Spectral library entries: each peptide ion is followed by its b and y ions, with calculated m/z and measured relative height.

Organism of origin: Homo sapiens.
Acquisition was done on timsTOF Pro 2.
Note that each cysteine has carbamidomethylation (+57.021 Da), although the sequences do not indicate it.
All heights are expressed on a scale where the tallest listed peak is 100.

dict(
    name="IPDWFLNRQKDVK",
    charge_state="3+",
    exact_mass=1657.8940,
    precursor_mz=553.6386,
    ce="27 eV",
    mz_values=np.array([246.1812, 361.2082, 444.2565, 521.7771, 574.3328, 659.3188, 667.3724, 707.3673, 724.8859, 756.9016, 773.4122, 773.4628, 887.5057]),
    intensity_values=np.array([39, 33, 34, 38, 27, 21, 29, 49, 45, 30, 100, 18, 16]),
    ann=["y2", "y3", "y7(2+)", "b8(2+)", "y9(2+)", "b5", "y10(2+)", "b11(2+)", "y11(2+)", "b12(2+)", "y12(2+)", "y6", "y7"]
)

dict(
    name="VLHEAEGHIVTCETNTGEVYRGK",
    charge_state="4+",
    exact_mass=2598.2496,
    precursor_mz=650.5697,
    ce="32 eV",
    mz_values=np.array([213.1598, 311.6872, 350.2187, 360.2354, 376.2085, 404.7192, 437.2143, 455.2431, 479.2613, 493.7563, 512.2645, 523.2987, 543.2905, 550.2984, 562.7884, 593.8144, 622.3671, 627.3097, 673.8297, 679.3409, 707.3250, 736.3624, 738.3510, 751.4097, 757.8488, 788.8749, 807.3831, 808.4312, 845.8963, 863.9250, 873.4213, 896.4202, 909.4789, 924.9309, 932.4545, 960.9653, 986.5054, 989.4522, 1023.5218, 1025.4866, 1061.0051, 1085.5739, 1120.5181, 1124.5695, 1125.5264, 1186.6215, 1198.5686, 1253.6121, 1346.6521, 1413.6427, 1475.6947, 1514.6904, 1613.7588]),
    intensity_values=np.array([5, 13, 21, 8, 13, 21, 52, 25, 15, 34, 11, 48, 28, 10, 13, 17, 61, 3, 16, 11, 24, 12, 24, 35, 44, 27, 45, 100, 12, 12, 20, 5, 26, 7, 2, 7, 10, 8, 23, 2, 3, 6, 3, 10, 5, 3, 2, 6, 1, 4, 2, 2, 3]),
    ann=["b2", "y5(2+)", "b3", "y3", "y6(2+)", "y7(2+)", "b8(2+)", "y8(2+)", "b4", "b9(2+)", "y9(2+)", "y4", "b10(2+)", "b5", "y10(2+)", "b11(2+)", "y5", "y11(2+)", "b12(2+)", "b6", "y12(2+)", "b7", "b13(2+)", "y6", "y13(2+)", "b14(2+)", "y14(2+)", "y7", "b15(2+)", "y15(2+)", "b8", "b16(2+)", "y8", "b17(2+)", "y16(2+)", "y17(2+)", "b9", "b18(2+)", "y9", "y18(2+)", "y19(2+)", "b10", "b20(2+)", "y10", "y20(2+)", "b11", "b21(2+)", "y11", "b12", "y12", "b13", "y13", "y14"]
)

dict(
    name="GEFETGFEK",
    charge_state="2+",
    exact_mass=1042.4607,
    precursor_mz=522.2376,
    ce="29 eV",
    mz_values=np.array([276.1554, 334.1397, 423.2238, 463.1823, 480.2453, 581.2930, 710.3356, 768.3199, 857.4039, 986.4465]),
    intensity_values=np.array([21, 52, 16, 17, 35, 91, 65, 14, 100, 15]),
    ann=["y2", "b3", "y3", "b4", "y4", "y5", "y6", "b7", "y7", "y8"]
)

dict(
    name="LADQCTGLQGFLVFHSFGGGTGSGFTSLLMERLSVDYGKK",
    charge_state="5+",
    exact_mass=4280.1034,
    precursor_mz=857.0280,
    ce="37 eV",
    mz_values=np.array([300.1554, 428.2140, 495.2926, 588.2446, 597.8275, 610.3195, 663.3477, 689.2923, 709.3879, 719.8898, 746.3138, 776.4318, 796.4199, 819.9478, 859.3978, 870.4717, 909.5040, 944.0059, 961.4669, 972.5166, 987.4564, 1016.0326, 1018.4883, 1044.4779, 1044.5433, 1046.9991, 1065.6051, 1097.5229, 1123.5779, 1126.0337, 1180.5994, 1191.5463, 1198.0604, 1254.1335, 1297.6495, 1304.6304, 1403.6987]),
    intensity_values=np.array([31, 35, 32, 78, 38, 36, 48, 20, 19, 30, 40, 32, 36, 50, 34, 72, 25, 41, 52, 50, 24, 43, 10, 32, 100, 30, 15, 36, 24, 22, 56, 27, 27, 31, 22, 4, 3]),
    ann=["b3", "b4", "y4", "b5", "y10(2+)", "y5", "y11(2+)", "b6", "y6", "y12(2+)", "b7", "y13(2+)", "y7", "y14(2+)", "b8", "y15(2+)", "y8", "y16(2+)", "b17(2+)", "y17(2+)", "b9", "y18(2+)", "b19(2+)", "b10", "y19(2+)", "b20(2+)", "y9", "b21(2+)", "y21(2+)", "b22(2+)", "y23(2+)", "b11", "b24(2+)", "y24(2+)", "y25(2+)", "b12", "b13"]
)

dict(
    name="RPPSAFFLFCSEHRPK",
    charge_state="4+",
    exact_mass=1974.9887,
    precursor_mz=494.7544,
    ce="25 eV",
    mz_values=np.array([244.1656, 328.6794, 377.2037, 400.2667, 402.2136, 438.2459, 457.2191, 509.2831, 530.7533, 532.2898, 537.3256, 587.2953, 656.3515, 660.8295, 666.3682, 734.3637, 753.4002, 769.8823, 803.4199, 813.3983, 913.4308, 915.4489, 916.5040, 1060.4993, 1173.5834]),
    intensity_values=np.array([17, 29, 13, 13, 13, 18, 34, 64, 100, 17, 19, 91, 86, 73, 5, 46, 37, 15, 16, 11, 45, 9, 4, 38, 10]),
    ann=["y2", "b6(2+)", "y6(2+)", "y3", "b7(2+)", "b4", "y7(2+)", "b5", "y8(2+)", "b9(2+)", "y4", "y9(2+)", "b6", "y10(2+)", "y5", "y11(2+)", "y6", "y12(2+)", "b7", "y13(2+)", "y7", "b15(2+)", "b8", "y8", "y9"]
)